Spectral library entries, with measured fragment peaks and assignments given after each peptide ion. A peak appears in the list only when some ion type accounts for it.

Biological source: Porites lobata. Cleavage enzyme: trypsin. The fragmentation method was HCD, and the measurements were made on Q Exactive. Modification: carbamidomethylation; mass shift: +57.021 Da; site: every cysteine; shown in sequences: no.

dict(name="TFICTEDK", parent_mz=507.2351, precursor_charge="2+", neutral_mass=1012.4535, peakList={
    74.061: (84, "a1"),
    84.045: (57, "E-18 immonium"),
    84.081: (68, "K-17 immonium"),
    86.097: (303, "L/I immonium"),
    88.040: (18, "D immonium"),
    120.081: (149, "F immonium"),
    129.102: (117, "y1-18"),
    130.086: (77, "y1-17"),
    133.043: (16, "C(cam) immonium"),
    147.113: (173, "y1"),
    221.128: (999, "a2"),
    249.123: (252, "b2"),
    262.139: (103, "y2"),
    274.122: (53, "internal-IC"),
    373.172: (16, "y3-18"),
    383.176: (12, "y6^2"),
    391.127: (10, "internal-CTE"),
    391.182: (19, "y3"),
    492.229: (92, "y4"),
    498.229: (11, "precursor-18^2"),
    634.249: (13, "y5-18"),
    635.230: (10, "y5-17"),
    652.260: (213, "y5"),
    765.344: (318, "y6"),
    912.408: (15, "y7")
})
Est. probability: 99%

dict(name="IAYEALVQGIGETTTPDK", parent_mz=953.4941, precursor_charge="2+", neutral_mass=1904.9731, peakList={
    136.076: (380, "Y immonium"),
    147.113: (118, "y1"),
    157.134: (96, "a2"),
    185.092: (33, "internal-PD-28"),
    185.128: (196, "b2"),
    185.165: (29, "internal-LV-28"),
    201.087: (74, "internal-EA"),
    207.113: (81, "internal-AY-28"),
    213.087: (58, "internal-PD"),
    213.160: (46, "internal-LV"),
    228.134: (33, "internal-VQ"),
    235.108: (179, "internal-AY"),
    262.139: (92, "y2"),
    265.118: (51, "internal-YE-28"),
    284.197: (77, "internal-ALV"),
    293.113: (215, "internal-YE"),
    296.160: (58, "internal-EAL-18"),
    314.171: (154, "internal-EAL"),
    341.182: (74, "y3-18"),
    341.219: (35, "internal-LVQ"),
    348.192: (144, "b3"),
    359.192: (953, "y3"),
    364.150: (483, "internal-AYE"),
    413.239: (56, "internal-EALV"),
    435.187: (457, "internal-AYEA"),
    449.240: (112, "a4"),
    459.223: (47, "b4-18"),
    460.240: (214, "y4"),
    477.234: (209, "b4"),
    520.276: (200, "a5"),
    530.261: (63, "b5-18"),
    548.271: (654, "b5"),
    561.288: (137, "y5"),
    633.361: (91, "a6"),
    661.356: (349, "b6"),
    662.332: (211, "y6"),
    732.429: (29, "a7"),
    760.424: (199, "b7"),
    791.378: (106, "y7"),
    848.399: (706, "y8"),
    888.481: (54, "b8"),
    945.504: (131, "b9"),
    961.482: (191, "y9"),
    1000.491: (45, "y10-18"),
    1018.504: (999, "y10"),
    1128.553: (131, "y11-18"),
    1129.538: (564, "y11-17"),
    1146.563: (519, "y11"),
    1227.623: (38, "b12-17"),
    1245.632: (708, "y12"),
    1341.701: (30, "y13-17"),
    1358.717: (359, "y13"),
    1429.754: (223, "y14"),
    1558.797: (78, "y15")
})
Est. probability: 99%

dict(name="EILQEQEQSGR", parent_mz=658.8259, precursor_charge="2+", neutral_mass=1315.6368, peakList={
    101.071: (146, "Q immonium"),
    102.055: (49, "a1"),
    175.119: (61, "y1"),
    214.155: (14, "internal-LQ-28"),
    215.139: (932, "a2"),
    225.123: (190, "b2-18"),
    232.140: (138, "y2"),
    240.098: (58, "internal-QE-18"),
    242.150: (530, "internal-LQ"),
    243.134: (606, "b2"),
    258.108: (170, "internal-QE"),
    319.172: (289, "y3"),
    338.208: (214, "b3-18"),
    355.234: (56, "internal-ILQ"),
    356.219: (76, "b3"),
    369.139: (65, "internal-EQE-18"),
    371.192: (101, "internal-LQE"),
    386.166: (38, "internal-QEQ"),
    387.153: (12, "internal-EQE"),
    429.219: (12, "y4-18"),
    430.204: (43, "y4-17"),
    447.231: (247, "y4"),
    466.266: (39, "b4-18"),
    472.215: (289, "y8-18^2"),
    472.710: (53, "y8-17^2"),
    481.220: (56, "y8^2"),
    484.275: (20, "b4"),
    499.250: (14, "internal-LQEQ"),
    529.248: (60, "y9-17^2"),
    537.761: (125, "y9^2"),
    558.264: (37, "y5-18"),
    576.274: (330, "y5"),
    585.794: (11, "y10-17^2"),
    595.309: (45, "b5-18"),
    686.318: (23, "y6-18"),
    687.305: (99, "y6-17"),
    704.332: (483, "y6"),
    815.362: (138, "y7-18"),
    816.351: (41, "y7-17"),
    833.374: (999, "y7"),
    943.421: (47, "y8-18"),
    944.405: (213, "y8-17"),
    961.432: (526, "y8"),
    1074.517: (367, "y9")
})
Est. probability: 99%

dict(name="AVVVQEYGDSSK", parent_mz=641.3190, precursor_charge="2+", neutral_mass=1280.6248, peakList={
    101.071: (79, "Q immonium"),
    129.102: (89, "y1-18"),
    130.086: (36, "y1-17"),
    136.076: (74, "Y immonium"),
    143.118: (615, "a2"),
    147.113: (79, "y1"),
    171.113: (999, "b2"),
    171.149: (430, "internal-VV-28"),
    199.144: (226, "internal-VV"),
    228.134: (109, "internal-VQ"),
    230.113: (27, "internal-QE-28"),
    234.145: (54, "y2"),
    258.108: (54, "internal-QE"),
    270.181: (728, "b3"),
    293.112: (15, "internal-EY"),
    321.176: (145, "y3"),
    327.203: (45, "internal-VVQ"),
    328.648: (26, "y6^2"),
    336.119: (27, "internal-YGD"),
    341.254: (53, "a4"),
    357.176: (45, "internal-VQE"),
    369.249: (66, "b4"),
    436.203: (49, "y4"),
    448.193: (105, "y8-18^2"),
    456.245: (20, "internal-VVQE"),
    457.198: (69, "y8^2"),
    493.225: (162, "y5"),
    506.733: (20, "y9^2"),
    656.288: (284, "y6"),
    767.322: (54, "y7-18"),
    785.331: (281, "y7"),
    895.378: (88, "y8-18"),
    896.363: (301, "y8-17"),
    913.389: (303, "y8"),
    994.445: (25, "y9-18"),
    1012.458: (374, "y9"),
    1094.502: (16, "y10-17"),
    1111.526: (201, "y10")
})
Est. probability: 99%